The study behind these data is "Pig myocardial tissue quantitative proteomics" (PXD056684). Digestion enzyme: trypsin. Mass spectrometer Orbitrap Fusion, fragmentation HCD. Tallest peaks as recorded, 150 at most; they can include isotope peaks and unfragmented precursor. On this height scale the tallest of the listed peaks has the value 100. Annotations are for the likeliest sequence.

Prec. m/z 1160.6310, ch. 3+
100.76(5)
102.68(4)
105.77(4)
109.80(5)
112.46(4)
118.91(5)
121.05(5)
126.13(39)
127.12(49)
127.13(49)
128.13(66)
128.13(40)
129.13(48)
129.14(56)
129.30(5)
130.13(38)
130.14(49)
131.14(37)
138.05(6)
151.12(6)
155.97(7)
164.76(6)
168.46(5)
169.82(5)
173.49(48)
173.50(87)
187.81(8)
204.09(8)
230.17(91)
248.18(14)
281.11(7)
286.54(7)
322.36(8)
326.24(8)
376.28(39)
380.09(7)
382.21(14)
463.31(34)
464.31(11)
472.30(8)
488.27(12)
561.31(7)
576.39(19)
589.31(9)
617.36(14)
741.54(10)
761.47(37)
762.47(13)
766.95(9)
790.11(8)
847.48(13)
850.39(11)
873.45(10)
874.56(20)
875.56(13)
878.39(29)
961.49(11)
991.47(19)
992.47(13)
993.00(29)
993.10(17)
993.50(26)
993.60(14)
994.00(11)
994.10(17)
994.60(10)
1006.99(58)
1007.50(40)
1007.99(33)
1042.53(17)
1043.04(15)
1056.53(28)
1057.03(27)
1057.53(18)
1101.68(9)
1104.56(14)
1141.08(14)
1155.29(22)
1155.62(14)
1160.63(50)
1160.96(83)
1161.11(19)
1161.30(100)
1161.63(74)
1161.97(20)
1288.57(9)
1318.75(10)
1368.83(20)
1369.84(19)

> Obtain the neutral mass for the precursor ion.
3478.871 Da, obtained as 3 × (m/z − 1.00728).

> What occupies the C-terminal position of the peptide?
Residue: lysine (K).

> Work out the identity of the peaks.
m/z 376.28: y1 +K[TMT6plex]
m/z 463.31: y2 +S
m/z 576.39: y3 +L
m/z 761.47: y5 +GQ
m/z 874.56: y6 +L
m/z 1101.68: y8 +NI
m/z 1368.83: y11 +PAV
m/z 993.10: y14 2+ +C[Carbamidomethyl]K[TMT6plex]V
m/z 488.27: b3 +[TMT6plex]-GSN
m/z 589.31: b4 +T
m/z 878.39: b6 +C[Carbamidomethyl]E
m/z 991.47: b7 +L
m/z 1006.99: b13 2+
m/z 1056.53: b14 2+ +V
m/z 850.39: a6
m/z 1160.63: prec 3+
m/z 382.21: int(PAVN)
m/z 617.36: int(C[Carbamidomethyl]K[TMT6plex]V)
m/z 230.17: whole tag
m/z 126.13: reporter
m/z 127.12: reporter
m/z 127.13: reporter
m/z 128.13: reporter
m/z 128.13: reporter
m/z 129.13: reporter
m/z 129.14: reporter
m/z 130.13: reporter
m/z 130.14: reporter
m/z 131.14: reporter
m/z 464.31: y2 M+1
m/z 762.47: y5 M+1
m/z 875.56: y6 M+1
m/z 992.47: b7 M+1
m/z 993.60: y14 2+ M+1
m/z 994.10: y14 2+ M+2
m/z 994.60: y14 2+ M+3
m/z 1007.50: b13 2+ M+1
m/z 1007.99: b13 2+ M+2
m/z 1057.03: b14 2+ M+1
m/z 1057.53: b14 2+ M+2
m/z 1160.96: prec 3+ M+1
m/z 1161.30: prec 3+ M+2
m/z 1161.63: prec 3+ M+3
m/z 1369.84: y11 M+1

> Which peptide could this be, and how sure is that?
[TMT6plex]-GSNTC[Carbamidomethyl]ELIFEDC[Carbamidomethyl]K[TMT6plex]VPAVNILGQLSK[TMT6plex] (0.99)

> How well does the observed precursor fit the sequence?
The computed m/z is 1160.6330; the error is therefore -1.7 ppm.

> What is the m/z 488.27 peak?
m/z 488.27 is assigned as b3, that is, the first 3 residues (GSN), charge 1+.

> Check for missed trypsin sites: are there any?
It contains 1, located after K13.